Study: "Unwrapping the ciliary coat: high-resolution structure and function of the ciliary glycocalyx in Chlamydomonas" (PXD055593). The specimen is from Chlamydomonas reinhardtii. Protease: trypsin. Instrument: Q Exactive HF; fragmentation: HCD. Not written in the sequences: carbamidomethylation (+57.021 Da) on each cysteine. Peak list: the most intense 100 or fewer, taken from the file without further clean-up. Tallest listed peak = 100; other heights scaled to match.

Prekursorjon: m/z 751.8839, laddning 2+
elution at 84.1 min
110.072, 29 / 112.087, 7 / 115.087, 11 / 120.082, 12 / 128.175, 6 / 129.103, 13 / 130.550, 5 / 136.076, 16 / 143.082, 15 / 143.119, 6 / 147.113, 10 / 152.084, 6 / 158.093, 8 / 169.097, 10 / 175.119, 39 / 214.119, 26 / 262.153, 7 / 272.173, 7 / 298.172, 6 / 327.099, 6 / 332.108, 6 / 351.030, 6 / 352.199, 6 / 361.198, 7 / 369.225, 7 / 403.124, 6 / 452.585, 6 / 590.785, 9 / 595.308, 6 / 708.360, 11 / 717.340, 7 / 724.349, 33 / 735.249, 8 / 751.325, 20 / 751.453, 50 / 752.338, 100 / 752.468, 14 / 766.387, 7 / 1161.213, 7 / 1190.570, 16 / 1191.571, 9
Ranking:
  AAAVPEQQDAFISR (0.80)
Precursor neutral mass: 1501.753 Da
What each peak is:
mz,ion
112.087,Imm-R-17
115.087,a2
120.082,Imm-F
143.082,b2
158.093,y1-17
175.119,y1
214.119,b3
262.153,y2
708.360,y6
1190.570,y10
1191.571,y10 isotope